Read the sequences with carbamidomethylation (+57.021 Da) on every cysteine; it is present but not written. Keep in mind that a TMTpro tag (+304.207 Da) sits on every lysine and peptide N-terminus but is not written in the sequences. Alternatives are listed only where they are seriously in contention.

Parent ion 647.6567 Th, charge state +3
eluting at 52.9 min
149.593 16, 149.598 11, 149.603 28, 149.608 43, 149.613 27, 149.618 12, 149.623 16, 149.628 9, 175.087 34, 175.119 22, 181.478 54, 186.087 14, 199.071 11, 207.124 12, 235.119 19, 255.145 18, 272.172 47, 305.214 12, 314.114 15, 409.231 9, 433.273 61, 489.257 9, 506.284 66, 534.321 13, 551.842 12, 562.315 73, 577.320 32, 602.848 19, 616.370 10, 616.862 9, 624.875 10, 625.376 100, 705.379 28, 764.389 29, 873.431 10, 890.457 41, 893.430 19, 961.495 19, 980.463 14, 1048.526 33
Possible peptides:
1. QEW[+15.9949]ESAGQQAPHPR | 0.90
Theoretical neutral mass: 1939.9461 Da; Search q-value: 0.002; From protein: Drebrin-like protein (Dbnl, Q62418); Position in protein: 253-266; Protein's organism: Mus musculus; Observed mass: 1939.948 Da; Order not fixed by the main ion series: G7-Q8
Interpreted peaks:
* 175.12 = y1
* 186.09 = internal GQ
* 207.12 = internal PH-CO
* 235.12 = internal PH
* 255.15 = y2-NH3
* 272.17 = y2
* 305.21 = intact tag
* 409.23 = y3
* 433.27 = b1
* 489.26 = y4-NH3
* 506.28 = y4
* 534.32 = a2
* 562.32 = b2
* 577.32 = y5
* 705.38 = y6
* 764.39 = b3
* 873.43 = y8-NH3
* 890.46 = y8
* 893.43 = b4
* 961.50 = y9
* 980.46 = b5
* 1048.53 = y10

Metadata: Species in the dataset: Homo sapiens and Mus musculus. The sample: run type: fraction series; material: hippocampus; tmt channels: wild type and Crbn knockout mice (4 each); fraction: 14. Digestion of the proteins employed trypsin. These are HCD spectra acquired on Orbitrap Eclipse.